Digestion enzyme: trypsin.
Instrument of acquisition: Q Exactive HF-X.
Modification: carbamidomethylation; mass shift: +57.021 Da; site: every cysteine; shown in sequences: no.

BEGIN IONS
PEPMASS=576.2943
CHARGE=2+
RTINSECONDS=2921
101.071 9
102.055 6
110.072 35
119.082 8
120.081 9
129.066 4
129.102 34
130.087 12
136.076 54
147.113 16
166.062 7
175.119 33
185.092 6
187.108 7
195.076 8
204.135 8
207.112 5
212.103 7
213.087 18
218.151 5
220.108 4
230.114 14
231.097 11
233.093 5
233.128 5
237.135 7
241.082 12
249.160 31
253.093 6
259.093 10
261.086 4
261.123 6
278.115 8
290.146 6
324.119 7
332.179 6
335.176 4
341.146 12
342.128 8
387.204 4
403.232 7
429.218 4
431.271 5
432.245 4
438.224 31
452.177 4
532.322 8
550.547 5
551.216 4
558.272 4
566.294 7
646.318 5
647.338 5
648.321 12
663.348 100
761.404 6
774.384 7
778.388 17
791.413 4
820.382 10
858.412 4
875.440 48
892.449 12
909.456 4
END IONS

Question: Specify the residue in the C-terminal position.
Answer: Arginine [R].

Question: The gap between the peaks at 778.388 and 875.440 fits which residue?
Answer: Gap 97.052: proline (P), residue mass 97.053.

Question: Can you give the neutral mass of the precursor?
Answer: First m/z − 1.00728, then × 2: 1150.574 Da.

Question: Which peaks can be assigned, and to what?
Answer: 101.07 = int. AG-28; 129.07 = int. AG; 136.08 = Y immonium; 175.12 = y1; 185.09 = int. PD-28; 212.10 = int. TAG-18; 213.09 = int. PD; 230.11 = int. TAG; 233.09 = int. MT; 249.16 = a2; 332.18 = y6(2+); 429.22 = y8-18(2+); 431.27 = y4; 438.22 = y8(2+); 532.32 = y5; 778.39 = y7; 858.41 = y8-17; 875.44 = y8

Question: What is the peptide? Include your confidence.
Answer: YIPDMTAGKR [0.99]

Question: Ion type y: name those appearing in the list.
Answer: y1, y4, y5, y6, y7 and y8.

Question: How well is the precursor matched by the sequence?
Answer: The calculated m/z is 576.2975, so the error is -5.6 ppm.

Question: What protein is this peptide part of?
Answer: Long-chain specific acyl-CoA dehydrogenase, mitochondrial (DPMN_077922, A0A9D3YPJ5, Dreissena polymorpha), residues 153 to 162.